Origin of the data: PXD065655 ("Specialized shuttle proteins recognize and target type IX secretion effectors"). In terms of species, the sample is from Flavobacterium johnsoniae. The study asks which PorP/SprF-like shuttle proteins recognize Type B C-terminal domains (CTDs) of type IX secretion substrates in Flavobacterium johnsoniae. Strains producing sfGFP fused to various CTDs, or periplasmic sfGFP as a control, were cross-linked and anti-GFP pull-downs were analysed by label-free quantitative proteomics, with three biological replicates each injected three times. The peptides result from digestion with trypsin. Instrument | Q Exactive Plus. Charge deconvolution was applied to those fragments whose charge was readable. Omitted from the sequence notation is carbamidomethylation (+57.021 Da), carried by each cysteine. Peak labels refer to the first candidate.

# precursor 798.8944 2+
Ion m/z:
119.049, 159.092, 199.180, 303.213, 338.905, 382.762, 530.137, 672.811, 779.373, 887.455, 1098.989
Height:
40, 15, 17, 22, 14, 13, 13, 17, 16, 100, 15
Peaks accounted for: 887.455: y8 | 303.213: y2 | 159.092: imm W
Proposed peptide: AASFFWPGSDIDKR, 60%